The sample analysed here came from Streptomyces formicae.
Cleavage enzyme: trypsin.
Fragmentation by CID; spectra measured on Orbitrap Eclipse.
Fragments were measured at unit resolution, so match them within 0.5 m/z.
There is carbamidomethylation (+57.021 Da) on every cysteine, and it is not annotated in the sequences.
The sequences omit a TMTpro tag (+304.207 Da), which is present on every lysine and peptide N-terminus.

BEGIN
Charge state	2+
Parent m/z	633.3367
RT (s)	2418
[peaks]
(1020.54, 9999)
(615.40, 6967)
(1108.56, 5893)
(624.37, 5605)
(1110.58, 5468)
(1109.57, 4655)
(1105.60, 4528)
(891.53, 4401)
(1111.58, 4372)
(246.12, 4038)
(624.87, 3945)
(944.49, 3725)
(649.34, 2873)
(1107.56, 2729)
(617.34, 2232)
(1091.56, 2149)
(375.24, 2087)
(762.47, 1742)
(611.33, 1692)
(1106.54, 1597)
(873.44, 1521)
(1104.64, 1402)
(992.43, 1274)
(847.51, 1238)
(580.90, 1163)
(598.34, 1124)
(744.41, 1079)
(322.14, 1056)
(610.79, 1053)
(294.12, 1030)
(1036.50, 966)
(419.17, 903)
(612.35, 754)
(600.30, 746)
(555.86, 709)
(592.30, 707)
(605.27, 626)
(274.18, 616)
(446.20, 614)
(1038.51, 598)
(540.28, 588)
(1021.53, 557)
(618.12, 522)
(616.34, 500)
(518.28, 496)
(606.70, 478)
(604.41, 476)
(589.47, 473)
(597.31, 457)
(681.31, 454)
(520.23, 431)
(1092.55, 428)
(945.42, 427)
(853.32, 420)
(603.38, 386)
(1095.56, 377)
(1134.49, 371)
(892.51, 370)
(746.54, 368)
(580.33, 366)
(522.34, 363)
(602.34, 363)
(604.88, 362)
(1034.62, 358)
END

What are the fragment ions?
246.12: y2
375.24: y3
617.34: y5
746.54: y6
847.51: y7
419.17: b1
520.23: b2
649.34: b3
762.47: b4
891.53: b5
1020.54: b6
1091.56: b7
600.30: y5-NH3
744.41: b4-H2O
873.44: b5-H2O
624.37: prec-H2O^2
892.51: b5+i
1021.53: b6+i
1092.55: b7+i

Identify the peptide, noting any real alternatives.
NTEIEEAR [0.99]

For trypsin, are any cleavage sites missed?
It has none.

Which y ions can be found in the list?
y2, y3, y5, y6 and y7.

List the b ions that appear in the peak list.
b1, b2, b3, b4, b5, b6 and b7.

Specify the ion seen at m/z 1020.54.
That peak, m/z 1020.54, is b6: the first 6 residues (NTEIEE), charge 1+.